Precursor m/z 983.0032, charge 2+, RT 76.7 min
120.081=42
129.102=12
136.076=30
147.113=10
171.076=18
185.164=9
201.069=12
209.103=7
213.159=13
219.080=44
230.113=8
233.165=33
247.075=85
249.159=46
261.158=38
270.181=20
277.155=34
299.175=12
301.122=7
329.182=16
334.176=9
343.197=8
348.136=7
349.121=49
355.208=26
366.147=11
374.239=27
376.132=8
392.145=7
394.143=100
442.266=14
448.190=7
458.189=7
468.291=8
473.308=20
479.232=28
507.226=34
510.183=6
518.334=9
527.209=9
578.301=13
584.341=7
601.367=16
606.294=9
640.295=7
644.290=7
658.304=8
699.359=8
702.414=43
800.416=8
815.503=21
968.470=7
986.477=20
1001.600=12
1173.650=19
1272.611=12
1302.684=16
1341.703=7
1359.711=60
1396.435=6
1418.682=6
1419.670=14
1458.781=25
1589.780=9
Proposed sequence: N[+0.9840]MFLVGEGDSVITQVLNK
Match confidence: 0.99
Chemical formula: C86H141N21O29S
Theoretical neutral mass: 1963.9925 Da
Intensity explained: 64%
From protein: PC4 and SFRS1-interacting protein (PSIP1, O75475)
Residues: 425-442
Order not shown by the fragments: N1-M2, G8-D9, S10-V11
Matched peaks:
120.081=42 = immonium F
129.102=12 = y1-H2O
136.076=30 = unassigned
147.113=10 = y1
171.076=18 = unassigned
185.164=9 = internal LV-CO
201.069=12 = unassigned
209.103=7 = unassigned
213.159=13 = internal LV
219.080=44 = a2
230.113=8 = internal TQ
233.165=33 = unassigned
247.075=85 = b2
249.159=46 = unassigned
261.158=38 = y2
270.181=20 = internal LVG
277.155=34 = unassigned
299.175=12 = unassigned
301.122=7 = unassigned
329.182=16 = internal TQV
334.176=9 = unassigned
343.197=8 = internal ITQ
348.136=7 = unassigned
349.121=49 = unassigned
355.208=26 = unassigned
366.147=11 = a3
374.239=27 = y3
376.132=8 = b3-H2O
392.145=7 = unassigned
394.143=100 = b3
442.266=14 = internal VITQ
448.190=7 = unassigned
458.189=7 = unassigned
468.291=8 = unassigned
473.308=20 = y4
479.232=28 = a4
507.226=34 = b4
510.183=6 = unassigned
518.334=9 = unassigned
527.209=9 = unassigned
578.301=13 = a5
584.341=7 = y5-NH3
601.367=16 = y5
606.294=9 = b5
640.295=7 = unassigned
644.290=7 = unassigned
658.304=8 = unassigned
699.359=8 = unassigned
702.414=43 = y6
800.416=8 = unassigned
815.503=21 = y7
968.470=7 = unassigned
986.477=20 = unassigned
1001.600=12 = y9
1173.650=19 = y11
1272.611=12 = unassigned
1302.684=16 = y12
1341.703=7 = y13-H2O
1359.711=60 = y13
1396.435=6 = unassigned
1418.682=6 = unassigned
1419.670=14 = unassigned
1458.781=25 = y14
1589.780=9 = unassigned

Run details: Organism: Homo sapiens. Experimental condition: clinical group: histologically normal; time: adult; material: CD4+ T cells; extract: basic reversed-phase peptide fractionation; method: basic reversed-phase fractionation, LTQ Orbitrap Elite; fraction: 15. The digest was prepared with trypsin. Fragmentation mode: HCD.